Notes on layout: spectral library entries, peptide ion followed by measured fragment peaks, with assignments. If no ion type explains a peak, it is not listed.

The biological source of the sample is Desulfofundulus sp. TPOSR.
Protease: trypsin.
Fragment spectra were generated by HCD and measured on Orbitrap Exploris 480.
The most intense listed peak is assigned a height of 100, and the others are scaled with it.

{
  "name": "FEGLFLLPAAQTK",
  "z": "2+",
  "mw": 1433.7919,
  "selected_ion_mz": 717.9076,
  "mass": [120.081, 249.125, 261.160, 277.119, 300.155, 318.183, 334.141, 368.193, 376.221, 419.231, 429.217, 431.269, 447.226, 597.339, 615.348, 679.381, 707.380, 728.433, 841.518, 988.586, 1158.698],
  "intensity": [30.8, 22.9, 4.7, 24.8, 4.8, 7.8, 49.2, 5.9, 5.6, 19.0, 4.1, 6.3, 8.6, 5.2, 100.0, 4.9, 4.2, 40.5, 28.8, 43.0, 16.3],
  "ann": ["imm F", "a2", "int(LF)", "b2", "int(EGL)", "int(GLF)", "b3", "int(PAAQ)", "y3", "a4", "b4-H2O", "int(GLFL)", "b4", "y6-H2O", "y6", "a6", "b6", "y7", "y8", "y9", "y11"]
}
Est. probability: 0.99

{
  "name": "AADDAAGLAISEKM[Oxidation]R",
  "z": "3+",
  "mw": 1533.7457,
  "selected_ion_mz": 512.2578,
  "mass": [115.087, 143.082, 159.078, 171.114, 175.120, 187.072, 231.063, 242.152, 258.109, 302.100, 313.190, 373.138, 425.730, 514.300, 546.301, 549.820, 581.816, 602.326, 639.334, 664.850, 666.329, 696.848, 715.415, 779.418, 786.448, 850.444, 956.553, 963.527, 1020.557],
  "intensity": [100.0, 63.4, 9.4, 11.3, 11.4, 14.4, 14.0, 14.5, 20.5, 40.8, 11.5, 15.2, 15.4, 12.0, 36.4, 9.9, 21.3, 21.7, 14.7, 14.7, 47.6, 28.8, 16.8, 31.4, 24.9, 43.5, 20.7, 8.9, 26.1],
  "ann": ["a2", "b2", "int(AD-CO)", "int(GL)", "y1", "int(AD)", "int(DD)", "int(AGL)", "b3", "int(ADD)", "int(AAGL)", "b4", "y7^2", "y10-CH4SO^2", "y10^2", "y11-CH4SO^2", "y11^2", "y5-CH4SO", "y12^2", "y13-CH4SO^2", "y5", "y13^2", "y6-CH4SO", "y6", "y7-CH4SO", "y7", "y9-CH4SO", "y8", "y9"]
}
Est. probability: 0.99